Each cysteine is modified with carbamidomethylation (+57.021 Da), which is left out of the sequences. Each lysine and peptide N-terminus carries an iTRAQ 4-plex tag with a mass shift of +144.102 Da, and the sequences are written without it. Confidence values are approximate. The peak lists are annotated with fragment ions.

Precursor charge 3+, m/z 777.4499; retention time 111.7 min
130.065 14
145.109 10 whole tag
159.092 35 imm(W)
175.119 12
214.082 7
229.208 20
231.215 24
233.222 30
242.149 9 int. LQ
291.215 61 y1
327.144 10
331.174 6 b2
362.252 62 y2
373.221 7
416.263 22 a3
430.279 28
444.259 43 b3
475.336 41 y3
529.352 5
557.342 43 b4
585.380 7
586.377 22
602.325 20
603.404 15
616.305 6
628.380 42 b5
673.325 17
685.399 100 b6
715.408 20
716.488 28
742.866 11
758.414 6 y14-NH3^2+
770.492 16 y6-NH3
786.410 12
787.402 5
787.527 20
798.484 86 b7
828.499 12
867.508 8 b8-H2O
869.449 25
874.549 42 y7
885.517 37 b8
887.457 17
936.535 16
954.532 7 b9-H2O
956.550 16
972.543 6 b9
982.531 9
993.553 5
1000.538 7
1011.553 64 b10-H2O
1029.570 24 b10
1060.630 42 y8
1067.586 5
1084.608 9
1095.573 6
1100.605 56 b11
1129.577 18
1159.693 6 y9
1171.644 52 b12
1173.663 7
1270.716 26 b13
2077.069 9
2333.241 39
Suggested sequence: EGILAGISSGAAVWSALQLAK (confident, 99%)
Modifications: only the fixed ones; Formula: C100[13C]6H176N26[15N]2O30; Monoisotopic mass: 2329.3249 Da; Bond coverage: 16 of 20; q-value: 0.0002

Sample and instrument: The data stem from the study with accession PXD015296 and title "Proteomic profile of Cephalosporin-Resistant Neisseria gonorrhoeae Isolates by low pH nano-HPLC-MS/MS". The sample was obtained from Neisseria gonorrhoeae. Conditions of this sample: material: cells; medium: GC agar; time: 20 h growth; extract: whole-cell lysate, tryptic peptides; itraq channels: reference strain ATCC 49226 (114) and three cephalosporin-resistant clinical isolates (115, 116, 117). Protease for the digest: trypsin. Instrument: Q Exactive.